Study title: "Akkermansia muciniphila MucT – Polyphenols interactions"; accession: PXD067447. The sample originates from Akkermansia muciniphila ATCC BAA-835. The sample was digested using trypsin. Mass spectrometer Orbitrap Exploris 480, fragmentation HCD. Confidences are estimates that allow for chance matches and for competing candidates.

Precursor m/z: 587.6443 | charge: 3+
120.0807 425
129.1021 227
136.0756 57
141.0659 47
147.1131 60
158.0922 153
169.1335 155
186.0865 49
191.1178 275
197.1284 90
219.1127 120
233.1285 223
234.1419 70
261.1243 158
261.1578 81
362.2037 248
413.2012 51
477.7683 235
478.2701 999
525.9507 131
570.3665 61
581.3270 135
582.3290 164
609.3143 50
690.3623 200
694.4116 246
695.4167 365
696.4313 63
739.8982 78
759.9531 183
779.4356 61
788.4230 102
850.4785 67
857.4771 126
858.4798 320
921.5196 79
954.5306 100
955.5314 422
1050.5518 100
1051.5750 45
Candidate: NAPVSEIEAAYEKLAR (0.99)
Calculated mass: 1759.9105 Da
Mass error: +0.3 ppm
Explained intensity: 18%
Backbone bonds with an ion: 8 of 15
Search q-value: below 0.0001
Neutral mass: 1759.911 Da
Order not fixed by the main ion series: N1-A2, S5-E6, Y11-R16
Annotated peaks: 136.0756: immonium Y | 158.0922: a2 | 186.0865: b2 | 525.9507: y14+++ | 582.3290: y10++ | 690.3623: y12++ | 739.8982: y13++ | 779.4356: y6 | 788.4230: y14++ | 850.4785: y7 | 921.5196: y8 | 1050.5518: y9
Apparently also in the isolation window: FAPYLSFISK (2+), giving 147.1131: y1 | 219.1127: b2 | 581.3270: y5 | 694.4116: y6 | 857.4771: y7 | 954.5306: y8